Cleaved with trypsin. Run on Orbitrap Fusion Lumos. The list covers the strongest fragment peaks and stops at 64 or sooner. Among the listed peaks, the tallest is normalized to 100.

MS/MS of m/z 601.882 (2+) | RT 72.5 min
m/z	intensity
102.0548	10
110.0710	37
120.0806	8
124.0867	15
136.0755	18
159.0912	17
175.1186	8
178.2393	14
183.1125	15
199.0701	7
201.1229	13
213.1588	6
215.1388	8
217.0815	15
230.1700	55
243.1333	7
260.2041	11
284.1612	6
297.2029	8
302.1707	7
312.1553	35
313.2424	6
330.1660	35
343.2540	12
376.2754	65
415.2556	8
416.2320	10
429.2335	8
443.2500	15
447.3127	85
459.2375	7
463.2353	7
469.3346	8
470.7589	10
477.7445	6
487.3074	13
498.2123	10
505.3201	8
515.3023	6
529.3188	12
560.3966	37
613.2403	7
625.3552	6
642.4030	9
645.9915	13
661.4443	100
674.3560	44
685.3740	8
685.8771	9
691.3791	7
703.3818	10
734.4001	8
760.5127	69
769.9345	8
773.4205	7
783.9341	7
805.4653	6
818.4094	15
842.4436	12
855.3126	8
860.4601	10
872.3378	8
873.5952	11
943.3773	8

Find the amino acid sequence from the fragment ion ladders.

With m/z 601.882 and charge 2+, the precursor has a neutral mass of 1201.749 Da.

In the y series, reading runs from the C-terminus and begins at water plus a proton (19.018):
y1 376.2754: +357.2576 = K(+229.16)
y2 447.3127: +71.0373 = A
y3 560.3966: +113.0839 = L/I
y4 661.4443: +101.0477 = T
y5 760.5127: +99.0684 = V
y6 873.5952: +113.0825 = L/I
From: last y ion; to: whole peptide (MH+); difference: 329.16 = a stretch that the mass alone does not identify

Beginning at a proton (1.007), read the b ions from the N-terminus:
b2 201.1229: +200.1156 = perhaps L/I + S, or T + V (order unknown)
b3 330.1660: +129.0431 = E
b4 443.2500: +113.0840 = L/I

Combined: <gap 200.1156>ELVTLAK[+229.1629]. These steps give only the mass of each gap. L stands for leucine or isoleucine, which have the same mass.

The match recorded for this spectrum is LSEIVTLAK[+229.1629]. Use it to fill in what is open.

200.1156 Da is LS, whose residues add up to 200.116.
The whole peptide comes to 1201.748 Da, against 1201.749 measured.

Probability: 0.99
Fragment assignments: E immonium at 102.0548, b2-H2O at 183.1125, int SE-H2O at 199.0701, b2 at 201.1229, int IV at 213.1588, int TL at 215.1388, int SE at 217.0815, intact tag at 230.1700, int EI at 243.1333, a3 at 302.1707, b3-H2O at 312.1553, b3 at 330.1660, y1 at 376.2754, a4 at 415.2556, int SEIV at 429.2335, b4 at 443.2500, y2 at 447.3127, y3 at 560.3966, b6-H2O at 625.3552, y4 at 661.4443, y5 at 760.5127, y6 at 873.5952